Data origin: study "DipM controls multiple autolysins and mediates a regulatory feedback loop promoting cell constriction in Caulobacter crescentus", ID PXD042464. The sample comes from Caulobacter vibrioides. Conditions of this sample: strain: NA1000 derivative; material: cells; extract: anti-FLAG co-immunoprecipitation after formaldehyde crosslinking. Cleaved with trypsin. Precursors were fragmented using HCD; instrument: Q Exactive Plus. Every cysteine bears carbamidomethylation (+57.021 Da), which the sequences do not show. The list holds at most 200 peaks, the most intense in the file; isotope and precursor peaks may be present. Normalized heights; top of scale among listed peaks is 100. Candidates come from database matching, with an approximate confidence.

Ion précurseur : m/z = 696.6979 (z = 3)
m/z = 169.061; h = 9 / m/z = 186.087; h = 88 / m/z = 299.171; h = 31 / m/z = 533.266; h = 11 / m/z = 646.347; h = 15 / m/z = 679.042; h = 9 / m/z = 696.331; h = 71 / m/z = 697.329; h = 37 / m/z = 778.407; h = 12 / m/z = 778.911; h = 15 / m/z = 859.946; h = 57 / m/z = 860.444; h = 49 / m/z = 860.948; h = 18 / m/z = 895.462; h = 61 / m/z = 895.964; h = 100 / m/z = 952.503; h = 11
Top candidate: ANIAYARPGASQLEIEAASR
Assignment confidence: 0.90
Modifications: none
Monoisotopic mass: 2087.0760 Da
Mass error: -2.0 ppm
Bond coverage: 6 of 19
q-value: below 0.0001
Protein: Phospholipid-lipopolysaccharide ABC transporter (CCNA_00307, A0A0H3C504)
Species: Caulobacter vibrioides
Order not fixed by the main ion series: A1-N2, A6-E14, E16-R20
Ions assigned: 646.347 = y6, 859.946 = y16++, 895.462 = y17++, 186.087 = b2, 299.171 = b3, 533.266 = b5, 778.407 = b15++, 169.061 = b2-NH3, 778.911 = b15++ M+1, 860.444 = y16++ M+1, 860.948 = y16++ M+2, 895.964 = y17++ M+1